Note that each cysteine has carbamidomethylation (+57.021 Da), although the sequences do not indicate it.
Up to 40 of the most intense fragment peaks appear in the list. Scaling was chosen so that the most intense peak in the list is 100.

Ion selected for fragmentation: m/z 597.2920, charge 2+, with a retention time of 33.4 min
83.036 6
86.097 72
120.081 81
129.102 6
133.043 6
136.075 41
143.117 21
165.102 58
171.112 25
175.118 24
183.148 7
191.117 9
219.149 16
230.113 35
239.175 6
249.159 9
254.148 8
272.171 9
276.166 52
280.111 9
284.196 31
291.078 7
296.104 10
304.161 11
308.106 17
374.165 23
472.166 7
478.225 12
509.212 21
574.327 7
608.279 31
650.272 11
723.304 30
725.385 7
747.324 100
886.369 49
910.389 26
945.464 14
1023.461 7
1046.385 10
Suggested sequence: GIIYPGDSDTR
Conf.: 0.99
Intensity explained: 48% | Bonds covered: 7 of 10 | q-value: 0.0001 | Protein match: Immunoglobulin heavy variable 5-51 (IGHV5-51, A0A0C4DH38) | Position in protein: 68-78 | Taxon: Homo sapiens | Measured neutral mass: 1192.569 Da
Peak labels: 86.097 [immonium L/I], 136.075 [immonium Y], 143.117 [a2], 171.112 [b2], 175.118 [y1], 276.166 [y2], 284.196 [b3], 374.165 [y7++], 472.166 [int(PGDSD)], 478.225 [y4], 650.272 [y6], 747.324 [y7], 910.389 [y8]

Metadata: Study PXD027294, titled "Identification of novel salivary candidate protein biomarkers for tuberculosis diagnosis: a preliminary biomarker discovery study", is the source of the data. Sample source (organism): Homo sapiens. Saliva from people presenting with symptoms suggestive of tuberculosis was profiled by label-free shotgun proteomics to find candidate diagnostic protein biomarkers. Eleven confirmed TB cases were age-matched with eleven patients with other respiratory diseases, and pooled TB and non-TB samples were also run. Experimental condition: material: saliva. Digestion enzyme: trypsin. Instrument = Q Exactive; fragmentation = HCD.